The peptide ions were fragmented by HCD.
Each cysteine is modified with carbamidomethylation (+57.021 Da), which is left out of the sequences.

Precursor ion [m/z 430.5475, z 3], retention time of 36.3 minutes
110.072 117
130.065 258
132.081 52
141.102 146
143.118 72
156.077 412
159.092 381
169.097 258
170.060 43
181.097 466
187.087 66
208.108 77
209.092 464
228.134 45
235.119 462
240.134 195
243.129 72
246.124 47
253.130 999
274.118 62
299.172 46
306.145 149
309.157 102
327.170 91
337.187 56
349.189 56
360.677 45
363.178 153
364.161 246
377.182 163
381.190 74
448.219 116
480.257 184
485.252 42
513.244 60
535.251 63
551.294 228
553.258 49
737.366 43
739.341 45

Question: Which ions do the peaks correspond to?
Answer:
  110.07 immonium H
  141.10 internal PA-CO
  156.08 y1
  159.09 immonium W
  169.10 internal PA
  209.09 b2-H2O
  228.13 internal VQ
  235.12 y2-H2O
  240.13 internal PAA
  246.12 internal SW-CO
  253.13 y2
  274.12 internal SW
  299.17 internal AVQ
  306.15 b3-H2O
  337.19 internal PPAA
  360.68 y6-NH3^2+
  363.18 y3-H2O
  364.16 y3-NH3
  377.18 b4-H2O
  381.19 y3
  448.22 y8^2+
  480.26 y4
  485.25 internal WAVQ
  513.24 internal PAASW
  535.25 b6-H2O
  551.29 y5
  553.26 b6
  737.37 y6
  739.34 b7

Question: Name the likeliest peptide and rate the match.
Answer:
1. EPPAASWAVQPH | firm, 99%

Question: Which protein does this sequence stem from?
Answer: Xaa-Arg dipeptidase (PM20D2, Q8IYS1), residues 69 to 80.

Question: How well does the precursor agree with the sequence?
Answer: Theory gives m/z 430.5473; the error is then +0.5 ppm.